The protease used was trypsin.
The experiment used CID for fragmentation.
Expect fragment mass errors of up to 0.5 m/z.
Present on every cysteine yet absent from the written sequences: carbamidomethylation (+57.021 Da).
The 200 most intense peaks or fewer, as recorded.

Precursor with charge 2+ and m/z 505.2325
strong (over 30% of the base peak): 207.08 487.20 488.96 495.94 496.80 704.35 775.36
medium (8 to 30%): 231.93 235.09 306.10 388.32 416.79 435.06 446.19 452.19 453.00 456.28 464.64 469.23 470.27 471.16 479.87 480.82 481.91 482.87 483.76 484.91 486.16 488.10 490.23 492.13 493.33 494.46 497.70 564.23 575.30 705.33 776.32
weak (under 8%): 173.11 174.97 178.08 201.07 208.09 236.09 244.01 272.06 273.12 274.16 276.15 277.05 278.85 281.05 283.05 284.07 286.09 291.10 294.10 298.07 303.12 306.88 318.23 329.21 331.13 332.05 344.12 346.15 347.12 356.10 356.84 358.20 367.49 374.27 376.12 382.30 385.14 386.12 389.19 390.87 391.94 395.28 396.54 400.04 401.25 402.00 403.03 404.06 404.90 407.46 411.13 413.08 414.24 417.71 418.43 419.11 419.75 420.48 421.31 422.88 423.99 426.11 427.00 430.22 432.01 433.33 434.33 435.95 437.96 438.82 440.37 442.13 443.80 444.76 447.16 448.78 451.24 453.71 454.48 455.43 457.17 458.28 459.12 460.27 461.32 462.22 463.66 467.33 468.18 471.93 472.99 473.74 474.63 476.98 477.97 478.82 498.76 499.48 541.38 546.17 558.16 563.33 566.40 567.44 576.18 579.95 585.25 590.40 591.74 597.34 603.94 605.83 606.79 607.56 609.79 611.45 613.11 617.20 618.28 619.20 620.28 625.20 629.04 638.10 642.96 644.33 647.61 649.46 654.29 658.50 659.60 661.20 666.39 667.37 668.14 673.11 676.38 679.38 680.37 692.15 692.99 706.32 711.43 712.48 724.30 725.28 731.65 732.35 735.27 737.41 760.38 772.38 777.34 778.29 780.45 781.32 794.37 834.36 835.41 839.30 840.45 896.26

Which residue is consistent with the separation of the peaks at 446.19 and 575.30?
The distance between the peaks is 129.11, which fits the residue mass of glutamate (E), 129.04.

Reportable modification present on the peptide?
No modifications to list.

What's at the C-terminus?
The residue is arginine (R).

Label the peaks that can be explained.
- 446.19: y4
- 575.30: y5
- 704.35: y6
- 775.36: y7
- 388.32: y7(2+)
- 235.09: b2
- 306.10: b3
- 435.06: b4
- 564.23: b5
- 778.29: b7
- 207.08: a2
- 495.94: precursor-H2O(2+)
- 435.95: b4+i
- 447.16: y4+i
- 576.18: y5+i
- 705.33: y6+i
- 776.32: y7+i

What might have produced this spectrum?
SFAEEDVGR (99%)

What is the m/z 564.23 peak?
Peak at m/z 564.23, assigned b5: the first 5 residues (SFAEE), charge 1+.